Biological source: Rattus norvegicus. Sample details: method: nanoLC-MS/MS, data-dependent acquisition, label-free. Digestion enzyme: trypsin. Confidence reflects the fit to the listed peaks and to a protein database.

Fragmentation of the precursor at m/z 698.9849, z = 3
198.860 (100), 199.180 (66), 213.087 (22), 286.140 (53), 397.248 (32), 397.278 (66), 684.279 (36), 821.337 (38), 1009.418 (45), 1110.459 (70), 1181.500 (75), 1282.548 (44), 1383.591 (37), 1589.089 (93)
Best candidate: LIPDSADTTATSTHC(cam)AYDR (0.90)
PTMs: carbamidomethylation on C15
Calculated mass: 2093.9324 Da
Mass error: +0.2 ppm
Intensity explained: 56%
Cleavages seen: 7 of 18
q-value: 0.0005
Protein's organism: Rattus norvegicus
Neutral mass: 2093.933 Da
Fragment ions: 199.180 a2, 213.087 internal-PD, 684.279 y5, 821.337 y6, 1009.418 y8, 1110.459 y9, 1181.500 y10, 1282.548 y11, 1383.591 y12